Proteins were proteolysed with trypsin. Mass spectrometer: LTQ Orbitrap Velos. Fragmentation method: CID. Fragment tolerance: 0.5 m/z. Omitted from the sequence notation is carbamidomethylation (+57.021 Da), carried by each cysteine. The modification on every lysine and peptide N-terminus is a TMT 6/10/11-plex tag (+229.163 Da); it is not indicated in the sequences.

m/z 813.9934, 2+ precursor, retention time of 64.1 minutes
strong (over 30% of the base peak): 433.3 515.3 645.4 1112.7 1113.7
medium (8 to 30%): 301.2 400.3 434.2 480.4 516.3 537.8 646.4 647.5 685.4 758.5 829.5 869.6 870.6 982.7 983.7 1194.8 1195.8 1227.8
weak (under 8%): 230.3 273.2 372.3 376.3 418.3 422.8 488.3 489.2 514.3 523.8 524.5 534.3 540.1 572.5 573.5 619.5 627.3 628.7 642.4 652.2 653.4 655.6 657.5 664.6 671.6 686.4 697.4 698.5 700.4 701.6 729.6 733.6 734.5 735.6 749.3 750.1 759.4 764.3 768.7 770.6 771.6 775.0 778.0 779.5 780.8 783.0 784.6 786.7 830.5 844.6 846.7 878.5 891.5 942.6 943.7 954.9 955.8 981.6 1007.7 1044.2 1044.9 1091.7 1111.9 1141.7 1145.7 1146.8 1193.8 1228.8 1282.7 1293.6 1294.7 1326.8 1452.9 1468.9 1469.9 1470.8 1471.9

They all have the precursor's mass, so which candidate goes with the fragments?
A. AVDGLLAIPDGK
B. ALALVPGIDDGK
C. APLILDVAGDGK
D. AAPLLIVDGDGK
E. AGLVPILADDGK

Answer: A
In terms of matched b and y ions, the counts are 17 for A, 7 for B, 6 for C, 8 for D and 8 for E.

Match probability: 99%
Annotation:
- 301.2: b1
- 372.3: a2
- 376.3: y1
- 400.3: b2
- 433.3: y2
- 434.2: y2 iso1
- 515.3: b3
- 516.3: b3 iso1
- 572.5: b4
- 645.4: y4
- 646.4: y4 iso1
- 657.5: a5
- 685.4: b5
- 686.4: b5 iso1
- 758.5: y5
- 759.4: y5 iso1
- 829.5: y6
- 830.5: y6 iso1
- 869.6: b7
- 870.6: b7 iso1
- 942.6: y7
- 982.7: b8
- 983.7: b8 iso1
- 1112.7: y9
- 1113.7: y9 iso1
- 1194.8: b10
- 1195.8: b10 iso1
- 1227.8: y10
- 1228.8: y10 iso1
- 1326.8: y11